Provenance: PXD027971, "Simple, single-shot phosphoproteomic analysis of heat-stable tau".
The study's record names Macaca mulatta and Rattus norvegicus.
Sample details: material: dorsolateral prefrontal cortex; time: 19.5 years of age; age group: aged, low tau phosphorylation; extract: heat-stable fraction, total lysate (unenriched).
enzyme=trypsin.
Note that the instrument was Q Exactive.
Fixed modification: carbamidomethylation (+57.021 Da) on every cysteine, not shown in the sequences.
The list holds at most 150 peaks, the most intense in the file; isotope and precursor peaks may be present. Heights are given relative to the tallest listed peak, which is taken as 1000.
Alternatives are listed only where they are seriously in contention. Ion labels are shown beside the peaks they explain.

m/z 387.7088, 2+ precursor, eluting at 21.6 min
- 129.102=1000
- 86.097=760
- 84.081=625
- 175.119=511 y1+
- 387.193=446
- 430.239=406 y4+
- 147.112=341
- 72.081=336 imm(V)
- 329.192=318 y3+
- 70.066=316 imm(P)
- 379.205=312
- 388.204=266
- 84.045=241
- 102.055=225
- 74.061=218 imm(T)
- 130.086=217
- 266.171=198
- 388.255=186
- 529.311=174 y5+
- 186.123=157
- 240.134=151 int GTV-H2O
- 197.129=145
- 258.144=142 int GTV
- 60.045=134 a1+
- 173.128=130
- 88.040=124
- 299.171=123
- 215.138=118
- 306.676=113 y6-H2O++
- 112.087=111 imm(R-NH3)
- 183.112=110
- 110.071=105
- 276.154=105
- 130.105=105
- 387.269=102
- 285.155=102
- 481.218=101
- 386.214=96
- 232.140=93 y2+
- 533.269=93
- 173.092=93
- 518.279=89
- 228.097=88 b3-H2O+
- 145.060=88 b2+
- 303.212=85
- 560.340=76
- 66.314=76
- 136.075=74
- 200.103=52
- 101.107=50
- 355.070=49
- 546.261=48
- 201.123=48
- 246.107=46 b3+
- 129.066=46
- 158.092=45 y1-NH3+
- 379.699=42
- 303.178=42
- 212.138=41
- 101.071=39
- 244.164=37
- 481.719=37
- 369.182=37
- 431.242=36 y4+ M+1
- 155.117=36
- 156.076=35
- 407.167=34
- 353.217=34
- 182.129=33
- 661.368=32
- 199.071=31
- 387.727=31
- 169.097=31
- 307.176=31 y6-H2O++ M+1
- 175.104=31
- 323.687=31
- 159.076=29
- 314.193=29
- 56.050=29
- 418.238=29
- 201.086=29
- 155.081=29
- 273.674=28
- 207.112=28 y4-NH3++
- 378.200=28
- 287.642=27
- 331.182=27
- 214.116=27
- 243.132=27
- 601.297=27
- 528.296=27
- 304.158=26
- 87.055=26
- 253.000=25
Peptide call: SGTVTPGR - firm
Mods: none
Monoisotopic mass: 773.4032 Da
Precursor mass error: -0.2 ppm
Explained intensity: 29%
Backbone bonds with an ion: 6 of 7
Observed mass: 773.403 Da